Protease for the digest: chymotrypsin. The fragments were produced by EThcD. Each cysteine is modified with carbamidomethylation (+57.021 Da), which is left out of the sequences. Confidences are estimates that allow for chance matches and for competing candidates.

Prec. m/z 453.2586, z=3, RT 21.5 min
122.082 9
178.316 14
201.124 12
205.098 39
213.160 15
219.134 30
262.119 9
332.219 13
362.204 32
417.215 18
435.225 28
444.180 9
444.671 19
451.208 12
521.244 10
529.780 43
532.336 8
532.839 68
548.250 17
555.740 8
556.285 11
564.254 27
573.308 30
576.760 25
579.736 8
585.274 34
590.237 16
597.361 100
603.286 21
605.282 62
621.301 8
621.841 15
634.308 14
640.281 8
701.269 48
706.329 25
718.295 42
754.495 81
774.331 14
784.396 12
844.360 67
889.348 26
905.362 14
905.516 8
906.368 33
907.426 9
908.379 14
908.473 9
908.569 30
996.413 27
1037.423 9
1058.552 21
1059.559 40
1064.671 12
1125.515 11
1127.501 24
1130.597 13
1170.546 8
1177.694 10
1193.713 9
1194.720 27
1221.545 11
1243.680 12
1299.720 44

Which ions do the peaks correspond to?
  621.301 y5
  573.308 y10++
  451.208 z3
  605.282 z5
  706.329 z6
  1058.552 z9
  529.780 z9++
  621.841 z11++
  213.160 b2
  754.495 c7
  908.569 c9
  1064.671 c10
  532.839 c10++
  1193.713 c11
  597.361 c11++
  603.286 y5-H2O
  1059.559 z9+H
  1130.597 z10+H
  1243.680 z11+H

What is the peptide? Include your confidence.
VLARPVTGPREY, secure, 99%